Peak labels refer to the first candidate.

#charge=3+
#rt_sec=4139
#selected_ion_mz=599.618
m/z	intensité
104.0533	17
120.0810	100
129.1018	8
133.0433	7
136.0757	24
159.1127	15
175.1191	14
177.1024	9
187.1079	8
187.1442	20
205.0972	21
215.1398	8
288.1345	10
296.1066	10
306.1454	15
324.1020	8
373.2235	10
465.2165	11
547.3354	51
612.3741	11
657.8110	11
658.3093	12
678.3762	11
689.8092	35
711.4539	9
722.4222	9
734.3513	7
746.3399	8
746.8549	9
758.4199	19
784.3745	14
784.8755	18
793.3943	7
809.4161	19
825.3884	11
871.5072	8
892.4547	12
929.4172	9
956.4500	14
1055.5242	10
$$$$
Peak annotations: imm(M) 104.05 | imm(F) 120.08 | imm(C(cam)) 133.04 | imm(Y) 136.08 | y1 175.12 | a2 177.10 | TI-CO internal 187.14 | b2 205.10 | TI internal 215.14 | b3-H2O 288.13 | C(+57.02)Y-CO internal 296.11 | b3 306.15 | C(+57.02)Y internal 324.10 | PFK internal 373.22 | y4 547.34 | y10-CH4SO++ 657.81 | y10-CH4SO++ isotope 658.31 | y5 678.38 | y10++ 689.81 | y6 809.42 | y13++ 825.39 | y7-CH4SO 892.45 | y7 956.45 | y8 1055.52
Proposed peptide: FGTIC(+57.02)YVM(+15.99)MMPFKR 95%
Elemental formula: C81H125N19O19S4
Bonds covered: 10 of 13
Protein match: Heterogeneous nuclear ribonucleoprotein L-like (HNRNPLL, Q8WVV9)
Species: Homo sapiens
Order not shown by the fragments: C5-Y6, P11-K13

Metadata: The sample material stems from Homo sapiens. Sample conditions: strain: Jurkat; extract: K-GG peptide immunoprecipitation; method: SILAC triple labelling (light/medium/heavy), basic reversed-phase fractionation; fraction: basic reversed-phase fraction 8. The digestion used trypsin. Fragmentation used: HCD.